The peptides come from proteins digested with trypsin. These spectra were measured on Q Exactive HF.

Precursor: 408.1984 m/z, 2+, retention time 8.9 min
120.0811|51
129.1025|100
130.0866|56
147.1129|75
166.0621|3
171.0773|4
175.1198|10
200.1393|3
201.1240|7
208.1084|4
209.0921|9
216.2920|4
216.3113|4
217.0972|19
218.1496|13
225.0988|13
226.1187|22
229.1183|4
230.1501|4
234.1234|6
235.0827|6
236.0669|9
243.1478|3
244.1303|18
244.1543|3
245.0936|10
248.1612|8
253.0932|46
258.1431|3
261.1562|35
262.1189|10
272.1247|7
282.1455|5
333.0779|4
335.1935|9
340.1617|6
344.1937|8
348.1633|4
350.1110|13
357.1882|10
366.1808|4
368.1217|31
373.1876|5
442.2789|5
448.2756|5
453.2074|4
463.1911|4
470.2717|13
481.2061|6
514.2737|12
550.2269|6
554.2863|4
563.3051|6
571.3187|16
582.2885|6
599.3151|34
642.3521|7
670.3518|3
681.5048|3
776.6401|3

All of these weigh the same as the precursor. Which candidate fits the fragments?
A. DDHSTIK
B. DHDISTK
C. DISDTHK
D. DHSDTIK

Answer: B (DHDISTK). Ion matches (b and y): 3 for A, 8 for B, 2 for C and 3 for D.

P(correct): 0.99
Explained peaks:
y1-H2O: 129.1025
y1-NH3: 130.0866
y1: 147.1129
a2: 225.0988
y2-H2O: 230.1501
b2-H2O: 235.0827
y2: 248.1612
b2: 253.0932
y3: 335.1935
b3-H2O: 350.1110
internal-HDI: 366.1808
b3: 368.1217
y4: 448.2756
a4: 453.2074
b4-H2O: 463.1911
b4: 481.2061
b5-H2O: 550.2269
y5: 563.3051